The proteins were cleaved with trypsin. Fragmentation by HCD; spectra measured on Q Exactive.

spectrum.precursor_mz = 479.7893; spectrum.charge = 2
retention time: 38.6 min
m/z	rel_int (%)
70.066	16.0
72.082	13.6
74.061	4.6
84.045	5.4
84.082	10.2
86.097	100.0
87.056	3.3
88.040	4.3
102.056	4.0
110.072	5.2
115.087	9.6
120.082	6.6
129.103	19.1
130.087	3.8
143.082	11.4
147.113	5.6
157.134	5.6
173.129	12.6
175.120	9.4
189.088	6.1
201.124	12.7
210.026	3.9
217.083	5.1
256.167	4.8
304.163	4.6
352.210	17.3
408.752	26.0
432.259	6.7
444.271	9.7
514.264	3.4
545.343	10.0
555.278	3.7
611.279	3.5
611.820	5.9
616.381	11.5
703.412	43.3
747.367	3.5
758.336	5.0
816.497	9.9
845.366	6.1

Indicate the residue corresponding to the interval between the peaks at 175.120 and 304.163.
The peaks are 129.043 apart, matching glutamate (E) with residue mass 129.043.

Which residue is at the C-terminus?
Arginine (R)

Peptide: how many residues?
The peptide is 9 residues long.

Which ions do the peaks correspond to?
ion	m/z
imm. E-H2O	84.045
imm. K-NH3	84.082
imm. L/I	86.097
imm. E	102.056
a2	115.087
b2	143.082
IS-CO internal	173.129
y1	175.120
IS internal	201.124
b3	256.167
y2	304.163
y6++	352.210
y7++	408.752
y3	432.259
y8++	444.271
y4	545.343
y5	616.381
y6	703.412
y7	816.497

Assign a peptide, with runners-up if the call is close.
AAISALKER
Confidence: 99%
Other contenders: none found

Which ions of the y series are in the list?
y1, y2, y3, y4, y5, y6, y7 and y8.

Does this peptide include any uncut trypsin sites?
After K7; 1 in total.

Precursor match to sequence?
Since the calculated m/z is 479.7876, the error works out to +3.5 ppm.